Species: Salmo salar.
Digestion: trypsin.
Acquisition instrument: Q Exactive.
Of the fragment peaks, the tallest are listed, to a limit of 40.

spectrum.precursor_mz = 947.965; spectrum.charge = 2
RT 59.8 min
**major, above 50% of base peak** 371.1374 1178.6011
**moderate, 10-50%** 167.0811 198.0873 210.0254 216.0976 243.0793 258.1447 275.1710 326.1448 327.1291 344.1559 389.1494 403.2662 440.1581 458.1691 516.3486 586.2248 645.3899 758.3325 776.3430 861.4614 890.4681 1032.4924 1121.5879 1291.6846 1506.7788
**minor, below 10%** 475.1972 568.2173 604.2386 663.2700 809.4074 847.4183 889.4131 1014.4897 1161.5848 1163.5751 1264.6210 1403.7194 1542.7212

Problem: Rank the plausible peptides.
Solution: EMQSQLGPYTDELKQK (99%)

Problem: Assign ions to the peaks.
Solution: y2 +QK at 275.1710, y3 +K at 403.2662, y4 +L at 516.3486, y5 +E at 645.3899, y7 +TD at 861.4614, y9 +PY at 1121.5879, y10 +G at 1178.6011, y11 +L at 1291.6846, y13 +SQ at 1506.7788, b3 +EMQ at 389.1494, b5 +SQ at 604.2386, y2-NH3 at 258.1447, y10-NH3 at 1161.5848, y14-NH3²⁺ at 809.4074, b2-H2O at 243.0793, b3-H2O at 371.1374, b4-H2O at 458.1691, b5-H2O at 586.2248, int QS-H2O at 198.0873, int QS at 216.0976, int QSQ-H2O at 326.1448, int QSQ at 344.1559, int MQSQ at 475.1972

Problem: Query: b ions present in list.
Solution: b3 and b5.

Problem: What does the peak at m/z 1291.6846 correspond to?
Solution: Ion y11 is the peak at m/z 1291.6846: the last 11 residues (LGPYTDELKQK), charge 1+.

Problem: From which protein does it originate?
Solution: Apolipoprotein A-IV-like (LOC106605691, A0A1S3RXT5), residues 173 to 188; number of other genes with the same peptide: 1.